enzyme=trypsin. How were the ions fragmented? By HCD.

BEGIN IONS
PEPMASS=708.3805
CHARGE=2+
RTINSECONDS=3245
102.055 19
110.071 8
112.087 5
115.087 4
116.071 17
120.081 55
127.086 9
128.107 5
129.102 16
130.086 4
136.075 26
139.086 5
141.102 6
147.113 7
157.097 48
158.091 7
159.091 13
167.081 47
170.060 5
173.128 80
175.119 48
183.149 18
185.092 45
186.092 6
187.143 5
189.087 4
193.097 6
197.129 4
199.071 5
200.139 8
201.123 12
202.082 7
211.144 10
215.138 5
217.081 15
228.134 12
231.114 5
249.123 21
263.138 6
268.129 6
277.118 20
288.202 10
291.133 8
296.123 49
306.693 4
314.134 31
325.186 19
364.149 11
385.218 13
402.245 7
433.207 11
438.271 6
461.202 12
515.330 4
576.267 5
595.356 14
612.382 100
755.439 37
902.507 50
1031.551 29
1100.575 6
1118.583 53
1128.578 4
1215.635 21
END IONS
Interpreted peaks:
175.119 y1 +R
288.202 y2 +L
402.245 y3 +N
515.330 y4 +I
612.382 y5 +P
755.439 y6 +E[Methyl]
902.507 y7 +F
1031.551 y8 +E
1118.583 y9 +S
1215.635 y10 +P
201.123 b2 +SL
158.091 y1-NH3
385.218 y3-NH3
595.356 y5-NH3
1100.575 y9-H2O
173.128 a2
157.097 internal PS-CO
167.081 internal PS-H2O
183.149 internal LP-CO
185.092 internal PS
189.087 internal SE-CO
199.071 internal SE-H2O
200.139 internal IN-CO
211.144 internal LP
217.081 internal SE
228.134 internal IN
249.123 internal EF-CO
263.138 internal FE[Methyl]-CO
277.118 internal EF
291.133 internal FE[Methyl]
296.123 internal PSE-H2O
314.134 internal PSE
325.186 internal PIN
364.149 internal SEF
438.271 internal PINL
461.202 internal PSEF
102.055 imm(E)
112.087 imm(R-NH3)
120.081 imm(F)
Candidate sequences:
1) SLPSEFE[Methyl]PINLR	90%
Mods: methylation on E7
Formula: C64H102N16O20
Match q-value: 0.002
Precursor neutral mass: 1414.746 Da
Order not shown by the fragments: S1-L2